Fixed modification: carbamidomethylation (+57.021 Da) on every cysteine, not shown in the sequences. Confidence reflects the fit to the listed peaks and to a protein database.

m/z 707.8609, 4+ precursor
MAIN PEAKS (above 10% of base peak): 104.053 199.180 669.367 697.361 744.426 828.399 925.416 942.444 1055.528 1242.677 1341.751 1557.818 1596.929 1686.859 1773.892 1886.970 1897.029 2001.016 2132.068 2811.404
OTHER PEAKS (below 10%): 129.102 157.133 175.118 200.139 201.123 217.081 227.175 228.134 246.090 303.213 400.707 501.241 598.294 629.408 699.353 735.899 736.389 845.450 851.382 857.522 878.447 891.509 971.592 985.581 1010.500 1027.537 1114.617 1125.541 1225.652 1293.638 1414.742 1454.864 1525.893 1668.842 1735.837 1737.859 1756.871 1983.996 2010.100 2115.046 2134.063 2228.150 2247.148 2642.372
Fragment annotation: {"y1 +R": 175.118, "y2 +K": 303.213, "y5 +NLV": 629.408, "y6 +D": 744.426, "y7 +L": 857.522, "y8 +Q": 985.581, "y9 +E": 1114.617, "y10 +Q": 1242.677, "y11 +V": 1341.751, "y12²⁺ +E": 735.899, "y13 +S": 1557.818, "y14 +E": 1686.859, "y15 +S": 1773.892, "y16 +L": 1886.970, "y17 +N": 2001.016, "y18 +M": 2132.068, "b4": 501.241, "b5 +P": 598.294, "b6 +V": 697.361, "b7 +M": 828.399, "b8 +N": 942.444, "b9 +L": 1055.528, "y10-NH3": 1225.652, "y14-H2O": 1668.842, "y15-NH3": 1756.871, "y15-H2O²⁺": 878.447, "y17-NH3": 1983.996, "y18-NH3": 2115.046, "b8-NH3": 925.416, "b10-NH3": 1125.541, "a6": 669.367, "a9": 1027.537, "internal NL-CO": 200.139, "internal LS": 201.123, "internal SE": 217.081, "internal NL": 228.134, "internal MN": 246.090, "immonium M": 104.053}
Top hit: TNREPVMNLSESEVQEQLDNLVKR
Probability: 99%
PTMs: none
Chemical formula: C117H198N36O43S
Calculated mass: 2827.4134 Da
Error: +0.4 ppm
Backbone bonds with an ion: 18 of 23
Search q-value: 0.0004
Source protein: UPF0502 protein YceH (yceH, Q8X8M9)
Location: 42-65
Protein's organism: Escherichia coli
Residues whose order the peaks leave open: T1-E4, N20-V22

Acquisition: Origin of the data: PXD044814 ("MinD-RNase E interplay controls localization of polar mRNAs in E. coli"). The sample under study is from Escherichia coli. Sample conditions: strain: chi1488 (minicell-producing); material: minicells (cell poles); extract: anti-GFP pull-down of MS2-GFP-bound RNA, on-bead tryptic digest. Protein digestion was performed with trypsin. Source instrument: Q Exactive Plus. Processing: isotope clusters collapsed and converted to charge 1; other peaks left as measured.